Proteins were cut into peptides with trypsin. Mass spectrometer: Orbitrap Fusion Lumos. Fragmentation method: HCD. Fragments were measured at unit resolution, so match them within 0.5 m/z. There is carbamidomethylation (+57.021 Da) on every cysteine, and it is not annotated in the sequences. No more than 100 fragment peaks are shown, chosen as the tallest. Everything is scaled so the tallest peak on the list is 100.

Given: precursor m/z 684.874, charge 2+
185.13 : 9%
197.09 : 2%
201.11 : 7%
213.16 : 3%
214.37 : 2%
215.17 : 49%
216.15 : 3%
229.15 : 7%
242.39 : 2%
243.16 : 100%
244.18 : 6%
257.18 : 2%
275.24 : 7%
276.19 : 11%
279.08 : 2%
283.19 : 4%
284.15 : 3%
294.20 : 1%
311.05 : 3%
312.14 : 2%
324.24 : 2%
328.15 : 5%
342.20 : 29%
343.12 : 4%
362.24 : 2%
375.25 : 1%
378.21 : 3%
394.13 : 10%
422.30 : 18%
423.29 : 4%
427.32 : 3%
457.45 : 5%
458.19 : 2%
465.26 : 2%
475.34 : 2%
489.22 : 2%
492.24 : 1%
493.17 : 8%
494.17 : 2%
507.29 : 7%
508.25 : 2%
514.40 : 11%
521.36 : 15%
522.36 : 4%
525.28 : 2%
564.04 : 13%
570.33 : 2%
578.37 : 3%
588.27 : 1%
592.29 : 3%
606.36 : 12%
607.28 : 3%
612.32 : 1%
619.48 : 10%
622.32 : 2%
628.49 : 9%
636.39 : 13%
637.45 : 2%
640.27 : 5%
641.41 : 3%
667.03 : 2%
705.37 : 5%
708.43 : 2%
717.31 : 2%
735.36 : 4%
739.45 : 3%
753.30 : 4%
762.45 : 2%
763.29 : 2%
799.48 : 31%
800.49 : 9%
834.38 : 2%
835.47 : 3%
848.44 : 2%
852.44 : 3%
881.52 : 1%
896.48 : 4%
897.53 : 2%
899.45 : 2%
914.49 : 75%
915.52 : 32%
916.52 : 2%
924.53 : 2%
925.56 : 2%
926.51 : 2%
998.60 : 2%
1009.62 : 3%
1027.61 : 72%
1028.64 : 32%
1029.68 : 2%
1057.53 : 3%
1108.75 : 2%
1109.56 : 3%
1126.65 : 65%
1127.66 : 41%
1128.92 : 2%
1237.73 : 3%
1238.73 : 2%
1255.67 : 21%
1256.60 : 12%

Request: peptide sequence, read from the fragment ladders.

The precursor ion at m/z 684.874 carries charge 2+, so its neutral mass is 1367.733 Da.

Series: y; read from: C-terminus; start: water plus a proton (19.018):
y2 275.24: +256.22 = maybe K/Q + K/Q
y3 422.30: +147.06 = F
y4 521.36: +99.06 = V
y5 636.39: +115.03 = D
y6 799.48: +163.09 = Y
y7 914.49: +115.01 = D
y8 1027.61: +113.12 = L/I
y9 1126.65: +99.04 = V
y10 1255.67: +129.02 = E
Step from the final y ion to the whole peptide (MH+): 113.07 = L/I

b ions read from the N-terminal end; the starting point is a proton (1.007):
b2 243.16: +242.15 = a gap consistent with E + L/I, or K/Q + N
b3 342.20: +99.04 = V
b5 570.33: +228.13 = a gap consistent with D + L/I, or E + V, or M + P, or N + N
b7 848.44: +278.11 = a gap consistent with D + Y, or F + M, or M + M(+15.99)

Reading, N- to C-terminus: LEVLDYDVF[256.22 Da] (unresolved stretches are given as masses). Read L as L or I.

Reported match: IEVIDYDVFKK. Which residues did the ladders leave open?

256.22 = KK (calculated 256.190)
Peptide mass: 1367.734 Da (calculated).

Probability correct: 99%
Fragment matches: 215.17: a2+, 243.16: b2+, 275.24: y2+, 324.24: b3-H2O+, 342.20: b3+, 422.30: y3+, 423.29: y3+ isotope, 427.32: a4+, 514.40: y8++, 521.36: y4+, 522.36: y4+ isotope, 564.04: y9++, 570.33: b5+, 619.48: y10-H2O++ or y5-NH3+, 628.49: y10++, 636.39: y5+, 637.45: y5+ isotope, 705.37: a6+, 799.48: y6+, 800.49: y6+ isotope, 848.44: b7+, 896.48: y7-H2O+, 914.49: y7+, 915.52: y7+ isotope, 1009.62: y8-H2O+, 1027.61: y8+, 1028.64: y8+ isotope, 1109.56: y9-NH3+, 1126.65: y9+, 1127.66: y9+ isotope, 1237.73: y10-H2O+, 1255.67: y10+, 1256.60: y10+ isotope